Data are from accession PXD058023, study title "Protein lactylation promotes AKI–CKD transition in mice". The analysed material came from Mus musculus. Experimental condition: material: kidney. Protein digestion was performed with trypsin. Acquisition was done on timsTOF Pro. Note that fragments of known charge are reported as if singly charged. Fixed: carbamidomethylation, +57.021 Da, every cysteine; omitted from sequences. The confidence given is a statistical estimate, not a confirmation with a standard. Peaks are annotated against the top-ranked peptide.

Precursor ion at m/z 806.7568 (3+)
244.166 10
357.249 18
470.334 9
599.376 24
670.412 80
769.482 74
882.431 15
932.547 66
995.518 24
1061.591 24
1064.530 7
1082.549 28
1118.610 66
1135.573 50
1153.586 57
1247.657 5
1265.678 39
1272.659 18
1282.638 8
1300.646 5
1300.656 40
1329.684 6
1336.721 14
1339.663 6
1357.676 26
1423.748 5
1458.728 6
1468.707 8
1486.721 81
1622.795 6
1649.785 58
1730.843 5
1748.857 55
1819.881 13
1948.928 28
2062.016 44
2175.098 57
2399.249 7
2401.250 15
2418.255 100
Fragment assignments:
m/z 244.166: y2
m/z 357.249: y3
m/z 470.334: y4
m/z 599.376: y5
m/z 670.412: y6
m/z 769.482: y7
m/z 882.431: b7
m/z 932.547: y8
m/z 995.518: b8
m/z 1061.591: y9
m/z 1064.530: b9-H2O
m/z 1082.549: b9
m/z 1118.610: y10
m/z 1135.573: b10-H2O
m/z 1153.586: b10
m/z 1265.678: y11
m/z 1272.659: a11
m/z 1282.638: b11-H2O
m/z 1300.656: b11
m/z 1329.684: a12
m/z 1336.721: y12
m/z 1339.663: b12-H2O
m/z 1357.676: b12
m/z 1423.748: y13
m/z 1458.728: a13
m/z 1468.707: b13-H2O
m/z 1486.721: b13
m/z 1649.785: b14
m/z 1730.843: b15-H2O
m/z 1748.857: b15
m/z 1819.881: b16
m/z 1948.928: b17
m/z 2062.016: b18
m/z 2175.098: b19
m/z 2418.255: p
Putative IDs:
#1 SDVTHK[hydroxyisobutyryl]QLSAFGEYVAEILPK | 0.90
Mods: hydroxyisobutyrylation on K6
Molecular formula: C110H172N26O35
Calculated monoisotopic mass: 2417.2478 Da
Precursor mass error: +0.3 ppm
Explained intensity: 97%
Bonds covered: 13 of 20
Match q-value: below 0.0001
Source protein: NADH dehydrogenase [ubiquinone] iron-sulfur protein 3, mitochondrial (Ndufs3, Q9DCT2)
Organism: Mus musculus
Measured neutral mass: 2417.249 Da
Residues the ladder does not order: S1-Q7, P20-K21